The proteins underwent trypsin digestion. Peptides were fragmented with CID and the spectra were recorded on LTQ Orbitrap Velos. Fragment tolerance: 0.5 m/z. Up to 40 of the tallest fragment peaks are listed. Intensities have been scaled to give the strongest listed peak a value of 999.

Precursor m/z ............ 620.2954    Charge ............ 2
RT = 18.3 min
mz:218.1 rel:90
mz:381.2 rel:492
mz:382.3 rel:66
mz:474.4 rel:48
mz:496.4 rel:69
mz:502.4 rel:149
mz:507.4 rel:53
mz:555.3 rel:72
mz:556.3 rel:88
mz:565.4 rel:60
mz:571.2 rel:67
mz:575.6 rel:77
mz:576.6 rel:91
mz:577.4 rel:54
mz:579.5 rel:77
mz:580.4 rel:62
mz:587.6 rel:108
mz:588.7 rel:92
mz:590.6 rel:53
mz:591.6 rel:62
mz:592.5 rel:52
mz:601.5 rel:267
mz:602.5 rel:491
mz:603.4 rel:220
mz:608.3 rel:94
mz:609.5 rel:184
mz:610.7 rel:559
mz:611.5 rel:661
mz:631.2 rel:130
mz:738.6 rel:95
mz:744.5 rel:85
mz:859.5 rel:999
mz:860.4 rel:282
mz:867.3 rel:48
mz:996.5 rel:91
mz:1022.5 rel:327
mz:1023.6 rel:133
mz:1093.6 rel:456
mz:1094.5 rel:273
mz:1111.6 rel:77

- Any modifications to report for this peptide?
  No, none.

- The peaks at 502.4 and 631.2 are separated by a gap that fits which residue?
  Delta = 128.8; match: glutamate (E) (residue mass 129.0).

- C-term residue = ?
  Lysine (K).

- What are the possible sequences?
  SREEEIDYAK
Certainty: 99%
Other contenders: none

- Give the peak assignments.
  y(2) 218.1
y(3) 381.2
y(3) 13C 382.3
a(4) 474.4
y(4) 496.4
b(4) 502.4
y(5)-H2O 591.6
y(5) 609.5
precursor-H2O++ 611.5
b(5) 631.2
y(6) 738.6
b(6) 744.5
b(7) 859.5
b(7) 13C 860.4
y(7) 867.3
y(8) 996.5
b(8) 1022.5
b(8) 13C 1023.6
b(9) 1093.6
b(9) 13C 1094.5

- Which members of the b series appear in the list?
  b4, b5, b6, b7, b8 and b9.

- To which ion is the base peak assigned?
  Identity of m/z 859.5: b(7) - the first 7 residues (SREEEID), charge 1+.

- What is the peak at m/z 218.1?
  The peak at m/z 218.1 belongs to y(2), i.e. the last 2 residues (AK), charge 1+.